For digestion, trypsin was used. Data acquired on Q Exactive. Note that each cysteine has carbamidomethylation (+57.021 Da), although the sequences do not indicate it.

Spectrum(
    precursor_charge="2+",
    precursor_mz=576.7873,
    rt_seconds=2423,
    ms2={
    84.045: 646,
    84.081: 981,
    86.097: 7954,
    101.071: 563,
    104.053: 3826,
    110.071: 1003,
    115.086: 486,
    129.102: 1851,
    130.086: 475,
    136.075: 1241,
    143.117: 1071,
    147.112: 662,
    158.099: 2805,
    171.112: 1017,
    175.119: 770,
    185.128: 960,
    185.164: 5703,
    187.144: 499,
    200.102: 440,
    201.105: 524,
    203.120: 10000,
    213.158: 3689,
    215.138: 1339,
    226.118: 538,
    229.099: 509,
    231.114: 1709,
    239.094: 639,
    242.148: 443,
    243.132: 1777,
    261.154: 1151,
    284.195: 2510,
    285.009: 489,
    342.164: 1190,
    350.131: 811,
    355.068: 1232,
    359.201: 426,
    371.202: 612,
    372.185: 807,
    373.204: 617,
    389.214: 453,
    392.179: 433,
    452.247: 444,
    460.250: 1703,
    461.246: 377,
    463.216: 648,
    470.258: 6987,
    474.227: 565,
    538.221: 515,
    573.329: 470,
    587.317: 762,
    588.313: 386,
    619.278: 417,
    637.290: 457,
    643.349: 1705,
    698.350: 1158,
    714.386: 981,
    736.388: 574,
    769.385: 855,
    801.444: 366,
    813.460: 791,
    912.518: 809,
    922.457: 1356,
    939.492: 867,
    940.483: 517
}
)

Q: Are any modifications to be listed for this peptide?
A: No, none.

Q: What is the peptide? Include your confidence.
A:
* MVADYLAQNK (confidence 99%)

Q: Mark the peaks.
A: 203.120 [a2], 86.097 [immonium L/I], 104.053 [immonium M], 129.102 [y1-H2O], 231.114 [b2], 460.250 [y4], 922.457 [y8], 136.075 [immonium Y], 261.154 [y2], 84.081 [immonium K-NH3], 350.131 [internal ADY], 372.185 [y3-NH3], 147.112 [y1], 463.216 [internal ADYL], 84.045 [immonium Q-NH3], 371.202 [y3-H2O], 736.388 [y6], 101.071 [immonium Q], 130.086 [y1-NH3], 573.329 [y5], 389.214 [y3], 392.179 [internal DYL]
Further peaks fit a co-eluting peptide: VIAVAPMPPEK, charge 2, m/z 576.33; its peaks: 213.158 [b2], 284.195 [b3], 373.204 [y3], 470.258 [y4], 698.350 [y6], 769.385 [y7], 939.492 [y9]